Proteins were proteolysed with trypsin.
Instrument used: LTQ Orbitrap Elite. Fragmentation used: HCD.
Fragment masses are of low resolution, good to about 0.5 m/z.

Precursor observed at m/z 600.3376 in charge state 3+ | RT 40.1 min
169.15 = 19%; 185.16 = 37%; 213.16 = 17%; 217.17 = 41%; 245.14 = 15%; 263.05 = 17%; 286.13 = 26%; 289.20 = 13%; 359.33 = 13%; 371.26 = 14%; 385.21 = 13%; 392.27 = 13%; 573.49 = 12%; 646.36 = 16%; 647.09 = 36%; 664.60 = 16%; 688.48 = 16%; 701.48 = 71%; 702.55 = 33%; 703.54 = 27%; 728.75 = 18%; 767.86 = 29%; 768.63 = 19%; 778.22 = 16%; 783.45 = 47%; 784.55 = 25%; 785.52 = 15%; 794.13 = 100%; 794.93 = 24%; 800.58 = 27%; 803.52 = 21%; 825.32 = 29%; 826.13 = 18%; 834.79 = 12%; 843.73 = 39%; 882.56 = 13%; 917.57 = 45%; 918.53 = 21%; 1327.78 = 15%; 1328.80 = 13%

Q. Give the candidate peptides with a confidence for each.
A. IMVKPDVVNDTDIVLK
Assignment confidence: secure

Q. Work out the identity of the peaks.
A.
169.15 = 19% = unassigned; 185.16 = 37% = unassigned; 213.16 = 17% = unassigned; 217.17 = 41% = a_2; 245.14 = 15% = b_2; 263.05 = 17% = unassigned; 286.13 = 26% = unassigned; 289.20 = 13% = unassigned; 359.33 = 13% = y_3; 371.26 = 14% = unassigned; 385.21 = 13% = unassigned; 392.27 = 13% = b_7^2+; 573.49 = 12% = unassigned; 646.36 = 16% = unassigned; 647.09 = 36% = unassigned; 664.60 = 16% = y_12^2+ or b_12^2+; 688.48 = 16% = y_6; 701.48 = 71% = unassigned; 702.55 = 33% = unassigned; 703.54 = 27% = unassigned; 728.75 = 18% = y_13^2+; 767.86 = 29% = unassigned; 768.63 = 19% = unassigned; 778.22 = 16% = y_14^2+; 783.45 = 47% = b_7; 784.55 = 25% = b_7 isotope; 785.52 = 15% = unassigned; 794.13 = 100% = unassigned; 794.93 = 24% = unassigned; 800.58 = 27% = unassigned; 803.52 = 21% = y_7; 825.32 = 29% = unassigned; 826.13 = 18% = unassigned; 834.79 = 12% = unassigned; 843.73 = 39% = y_15^2+; 882.56 = 13% = b_8; 917.57 = 45% = y_8; 918.53 = 21% = y_8 isotope; 1327.78 = 15% = y_12 or b_12; 1328.80 = 13% = unassigned

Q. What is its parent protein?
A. Ribonuclease Y (rny, B8I762, Ruminiclostridium cellulolyticum), residues 474 to 489.

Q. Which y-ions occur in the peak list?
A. y3, y6, y7, y8, y13, y14 and y15.

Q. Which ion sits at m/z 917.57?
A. m/z 917.57 corresponds to y_8, i.e. the last 8 residues (NDTDIVLK), charge 1+.

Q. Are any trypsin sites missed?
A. None present.